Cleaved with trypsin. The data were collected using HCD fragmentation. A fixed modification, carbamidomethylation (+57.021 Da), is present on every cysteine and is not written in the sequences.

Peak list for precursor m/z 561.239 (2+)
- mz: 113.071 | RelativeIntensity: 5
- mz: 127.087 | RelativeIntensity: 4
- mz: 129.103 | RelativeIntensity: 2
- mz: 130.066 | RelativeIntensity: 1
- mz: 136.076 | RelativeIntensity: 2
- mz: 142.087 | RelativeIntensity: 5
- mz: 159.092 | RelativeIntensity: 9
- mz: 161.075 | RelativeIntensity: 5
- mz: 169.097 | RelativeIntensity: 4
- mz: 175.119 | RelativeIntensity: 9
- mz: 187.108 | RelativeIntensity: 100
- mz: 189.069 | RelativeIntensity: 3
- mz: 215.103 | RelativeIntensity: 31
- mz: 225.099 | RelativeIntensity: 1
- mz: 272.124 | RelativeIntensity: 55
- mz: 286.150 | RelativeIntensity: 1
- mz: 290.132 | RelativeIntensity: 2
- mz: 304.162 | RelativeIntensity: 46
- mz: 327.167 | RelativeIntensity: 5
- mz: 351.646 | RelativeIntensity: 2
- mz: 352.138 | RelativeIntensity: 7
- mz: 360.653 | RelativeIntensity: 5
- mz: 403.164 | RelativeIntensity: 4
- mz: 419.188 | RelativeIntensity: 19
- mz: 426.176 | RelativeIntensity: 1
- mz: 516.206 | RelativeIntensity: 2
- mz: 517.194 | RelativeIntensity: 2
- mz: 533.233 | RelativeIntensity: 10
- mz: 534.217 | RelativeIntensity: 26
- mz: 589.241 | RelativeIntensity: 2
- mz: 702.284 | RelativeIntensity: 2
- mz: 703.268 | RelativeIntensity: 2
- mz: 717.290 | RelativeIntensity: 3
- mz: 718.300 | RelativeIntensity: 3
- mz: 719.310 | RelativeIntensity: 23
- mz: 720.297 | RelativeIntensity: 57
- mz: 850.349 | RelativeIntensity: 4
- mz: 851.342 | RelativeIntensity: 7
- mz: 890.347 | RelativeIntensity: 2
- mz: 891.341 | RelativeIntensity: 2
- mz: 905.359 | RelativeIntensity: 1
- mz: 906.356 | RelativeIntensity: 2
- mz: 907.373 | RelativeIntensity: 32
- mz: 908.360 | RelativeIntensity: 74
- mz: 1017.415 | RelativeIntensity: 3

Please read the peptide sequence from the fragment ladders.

The precursor ion (m/z 561.239, charge 2+) has a neutral mass of 1120.463 Da.

Reading the y ions from the C-terminus, with water plus a proton (19.018) as the start:
y1 175.119: +156.101 = R
y2 304.162: +129.043 = E
y3 419.188: +115.026 = D
y4 533.233: +114.045 = N
y5 719.310: +186.077 = W
y6 850.349: +131.039 = M
y7 907.373: +57.024 = G
Going from the last y ion to the whole peptide (MH+): 214.10 = possibly D + V (order not shown)

b ladder from the N-terminus, baseline proton = 1.007:
b2 215.103: +214.096 = possibly D + V (order not shown)
b3 272.124: +57.021 = G
b4 403.164: +131.040 = M
b5 589.241: +186.077 = W

The steps fix [gap 214.096]GMWNDER, where a mass stands for residues that they leave open.

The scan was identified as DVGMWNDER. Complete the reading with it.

DV accounts for the 214.096 gap (calc. 214.095).
Peptide mass: 1120.461 Da (calculated).

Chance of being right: 0.99
Annotation:
mz,ion
159.092,W immonium
161.075,int. GM-CO
175.119,y(1)
187.108,a(2)
189.069,int. GM
215.103,b(2)
272.124,b(3)
286.150,y(2)-H2O
304.162,y(2)
351.646,y(5)-NH3++
403.164,b(4)
419.188,y(3)
516.206,y(4)-NH3
533.233,y(4)
589.241,b(5)
702.284,y(5)-NH3
719.310,y(5)
850.349,y(6)
890.347,y(7)-NH3
907.373,y(7)